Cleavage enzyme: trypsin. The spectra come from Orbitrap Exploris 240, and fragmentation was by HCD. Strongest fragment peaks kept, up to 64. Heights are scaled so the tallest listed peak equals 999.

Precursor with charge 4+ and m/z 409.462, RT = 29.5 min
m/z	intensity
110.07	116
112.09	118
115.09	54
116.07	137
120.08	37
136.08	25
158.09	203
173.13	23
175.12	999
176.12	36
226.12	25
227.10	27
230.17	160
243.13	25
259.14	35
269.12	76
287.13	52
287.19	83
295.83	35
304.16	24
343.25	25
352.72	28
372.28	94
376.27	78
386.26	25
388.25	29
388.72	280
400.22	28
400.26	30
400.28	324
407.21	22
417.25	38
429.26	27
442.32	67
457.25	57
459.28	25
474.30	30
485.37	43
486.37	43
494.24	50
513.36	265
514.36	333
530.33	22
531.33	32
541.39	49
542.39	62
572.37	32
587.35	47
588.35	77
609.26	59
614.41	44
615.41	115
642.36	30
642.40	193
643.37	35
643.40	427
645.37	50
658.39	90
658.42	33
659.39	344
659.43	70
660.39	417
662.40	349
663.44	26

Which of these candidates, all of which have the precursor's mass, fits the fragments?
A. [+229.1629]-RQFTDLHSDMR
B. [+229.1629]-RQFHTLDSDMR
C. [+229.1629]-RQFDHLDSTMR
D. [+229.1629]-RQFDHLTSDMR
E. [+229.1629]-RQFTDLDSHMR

Answer C: [+229.1629]-RQFDHLDSTMR. How many b and y ions match? 1 for A, 1 for B, 6 for C, 4 for D and 1 for E.

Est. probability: 0.99
Peak assignments: 110.07: imm H, 112.09: imm R-NH3, 120.08: imm F, 158.09: y(1)-NH3, 175.12: y(1), 230.17: intact tag, 388.72: b(4)²⁺, 407.21: y(3), 457.25: b(5)²⁺, 494.24: y(4), 609.26: y(5)